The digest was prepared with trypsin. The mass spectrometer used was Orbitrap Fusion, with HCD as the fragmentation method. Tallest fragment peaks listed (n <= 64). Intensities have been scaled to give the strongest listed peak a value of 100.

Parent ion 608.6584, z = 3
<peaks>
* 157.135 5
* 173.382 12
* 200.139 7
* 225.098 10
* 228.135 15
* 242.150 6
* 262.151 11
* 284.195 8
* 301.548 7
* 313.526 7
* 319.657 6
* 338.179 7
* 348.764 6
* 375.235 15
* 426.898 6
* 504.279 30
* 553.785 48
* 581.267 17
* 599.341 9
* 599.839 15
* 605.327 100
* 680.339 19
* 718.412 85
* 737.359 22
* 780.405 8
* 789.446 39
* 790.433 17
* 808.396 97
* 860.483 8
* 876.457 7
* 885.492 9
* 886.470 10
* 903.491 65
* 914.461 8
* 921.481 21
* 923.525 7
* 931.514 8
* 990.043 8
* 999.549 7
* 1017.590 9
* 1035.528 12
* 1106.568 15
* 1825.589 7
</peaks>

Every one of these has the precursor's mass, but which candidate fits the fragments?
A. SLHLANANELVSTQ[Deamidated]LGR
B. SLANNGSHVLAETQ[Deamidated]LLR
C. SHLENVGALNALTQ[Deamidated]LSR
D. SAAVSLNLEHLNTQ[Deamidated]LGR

Answer C: SHLENVGALNALTQ[Deamidated]LSR.

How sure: very strong
Identified fragments: 262.151 y2+; 375.235 y3+; 504.279 y4+; 605.327 y5+; 718.412 y6+; 789.446 y7+; 903.491 y8+; 225.098 b2+; 338.179 b3+; 581.267 b5+; 680.339 b6+; 737.359 b7+; 808.396 b8+; 921.481 b9+; 1035.528 b10+; 1106.568 b11+; 553.785 b11++; 886.470 y8-NH3+; 999.549 y9-NH3+; 780.405 a8+; 200.139 LN-CO internal; 228.135 LN internal; 242.150 GAL internal